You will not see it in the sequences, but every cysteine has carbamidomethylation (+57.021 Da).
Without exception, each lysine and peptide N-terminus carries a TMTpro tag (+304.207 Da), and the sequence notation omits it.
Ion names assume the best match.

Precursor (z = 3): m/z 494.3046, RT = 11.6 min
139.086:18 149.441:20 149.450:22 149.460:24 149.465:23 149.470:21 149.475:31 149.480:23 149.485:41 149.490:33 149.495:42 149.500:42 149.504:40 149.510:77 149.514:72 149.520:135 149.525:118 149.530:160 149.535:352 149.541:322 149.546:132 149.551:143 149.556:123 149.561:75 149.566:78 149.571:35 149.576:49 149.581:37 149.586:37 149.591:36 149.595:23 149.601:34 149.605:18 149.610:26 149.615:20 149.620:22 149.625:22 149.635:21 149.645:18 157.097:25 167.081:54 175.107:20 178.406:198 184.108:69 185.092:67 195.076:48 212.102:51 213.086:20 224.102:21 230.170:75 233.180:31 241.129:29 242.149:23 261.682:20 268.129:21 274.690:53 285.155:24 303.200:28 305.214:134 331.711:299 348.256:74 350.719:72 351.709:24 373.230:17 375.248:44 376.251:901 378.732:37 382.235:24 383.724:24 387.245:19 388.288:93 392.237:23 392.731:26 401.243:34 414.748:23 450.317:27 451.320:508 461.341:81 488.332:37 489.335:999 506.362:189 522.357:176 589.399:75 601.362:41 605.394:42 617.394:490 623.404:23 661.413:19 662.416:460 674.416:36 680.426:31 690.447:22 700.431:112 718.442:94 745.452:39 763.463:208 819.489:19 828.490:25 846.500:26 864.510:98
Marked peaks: 451.320: y1, 522.357: y2, 261.682: y2++, 605.394: y3, 303.200: y3++, 662.416: y4, 331.711: y4++, 763.463: y5, 382.235: y5++, 864.510: y6, 376.251: b1, 489.335: b2, 617.394: b3, 718.442: b4, 819.489: b5, 745.452: y5-H2O, 373.230: y5-H2O++, 846.500: y6-H2O, 700.431: b4-H2O, 348.256: a1, 461.341: a2, 589.399: a3, 690.447: a4, 212.102: GT[Dehydrated]A internal, 242.149: LQ internal, 305.214: cleaved tag
Shortlist: {"ALQTTGT[Dehydrated]AK": 0.80, "ALQTT[Dehydrated]GTAK": 0.10}
Organism: Homo sapiens

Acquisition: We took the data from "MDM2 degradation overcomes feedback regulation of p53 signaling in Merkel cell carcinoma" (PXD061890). Sample species: Homo sapiens. The digestion used trypsin. How were the spectra acquired? On Orbitrap Fusion Lumos, using HCD.